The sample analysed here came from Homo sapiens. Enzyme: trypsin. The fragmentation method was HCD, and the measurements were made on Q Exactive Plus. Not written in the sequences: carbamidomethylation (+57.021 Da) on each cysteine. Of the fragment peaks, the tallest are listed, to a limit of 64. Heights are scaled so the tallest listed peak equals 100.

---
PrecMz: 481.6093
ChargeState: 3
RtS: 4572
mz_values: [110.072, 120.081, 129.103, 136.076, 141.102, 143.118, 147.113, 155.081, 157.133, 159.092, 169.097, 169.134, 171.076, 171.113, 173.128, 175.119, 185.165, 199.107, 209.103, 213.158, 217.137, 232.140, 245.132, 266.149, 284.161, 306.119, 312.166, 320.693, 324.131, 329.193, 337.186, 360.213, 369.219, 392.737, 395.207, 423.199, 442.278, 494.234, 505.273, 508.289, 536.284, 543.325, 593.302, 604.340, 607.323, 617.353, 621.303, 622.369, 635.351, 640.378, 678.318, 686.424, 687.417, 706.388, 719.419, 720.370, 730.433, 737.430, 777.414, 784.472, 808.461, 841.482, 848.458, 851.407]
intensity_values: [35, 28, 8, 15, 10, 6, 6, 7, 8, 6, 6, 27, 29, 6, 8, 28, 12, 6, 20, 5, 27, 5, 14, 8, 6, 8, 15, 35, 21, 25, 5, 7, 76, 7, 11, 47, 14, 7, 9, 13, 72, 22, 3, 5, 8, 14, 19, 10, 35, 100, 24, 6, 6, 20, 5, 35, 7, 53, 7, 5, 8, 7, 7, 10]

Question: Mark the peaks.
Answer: 110.072 = immonium H, 141.102 = internal AP-28, 143.118 = internal VA-28, 155.081 = internal PG, 169.097 = internal AP, 171.113 = internal VA, 175.119 = y1, 185.165 = internal VI-28, 199.107 = internal PT, 209.103 = b2, 213.158 = internal VI, 232.140 = y2, 266.149 = internal APP, 306.119 = b3-18, 312.166 = y3-17, 320.693 = y6^2, 324.131 = b3, 329.193 = y3, 360.213 = y7-18^2, 369.219 = y7^2, 423.199 = b4, 442.278 = y4, 508.289 = a5, 536.284 = b5, 543.325 = y5, 622.369 = y6-18, 635.351 = b6, 640.378 = y6, 706.388 = b7, 719.419 = y7-18, 737.430 = y7, 808.461 = y8

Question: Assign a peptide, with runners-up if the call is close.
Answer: HADVIVAPPTLPGR (0.99)